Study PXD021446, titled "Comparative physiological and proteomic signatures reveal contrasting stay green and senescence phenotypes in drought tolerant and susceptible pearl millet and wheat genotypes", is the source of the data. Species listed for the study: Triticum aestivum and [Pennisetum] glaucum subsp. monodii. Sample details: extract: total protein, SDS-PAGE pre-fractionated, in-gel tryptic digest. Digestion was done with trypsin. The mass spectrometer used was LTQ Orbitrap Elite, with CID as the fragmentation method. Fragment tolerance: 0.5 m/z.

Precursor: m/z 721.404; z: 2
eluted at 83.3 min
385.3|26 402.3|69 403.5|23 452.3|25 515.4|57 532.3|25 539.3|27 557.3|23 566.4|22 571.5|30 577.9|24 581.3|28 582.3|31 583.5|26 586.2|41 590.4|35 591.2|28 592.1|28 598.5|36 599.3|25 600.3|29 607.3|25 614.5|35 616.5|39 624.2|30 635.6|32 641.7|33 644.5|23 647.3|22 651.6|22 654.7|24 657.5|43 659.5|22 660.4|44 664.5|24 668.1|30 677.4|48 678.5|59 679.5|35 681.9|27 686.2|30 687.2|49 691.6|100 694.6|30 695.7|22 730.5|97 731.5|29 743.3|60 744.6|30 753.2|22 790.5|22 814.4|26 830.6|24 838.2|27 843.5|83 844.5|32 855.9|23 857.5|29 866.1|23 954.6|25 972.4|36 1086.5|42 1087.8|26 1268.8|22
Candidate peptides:
1) ELINELNTIQVR | 99%
Formula: C62H108N18O21 | Calculated mass: 1440.7936 Da | Bonds covered: 6 of 11 | Source protein: WIT1/2 N-terminal helical bundle domain-containing protein (CFC21_055300, A0A9R1GG89)
Peak annotations: 730.5 y6; 843.5 y7; 402.3 y3; 515.4 y4; 1086.5 y9; 616.5 y5; 844.5 y7 13C; 731.5 y6 13C; 581.3 b5-H2O; 385.3 y3-NH3; 599.3 b5; 452.3 b4-H2O; 954.6 y8-H2O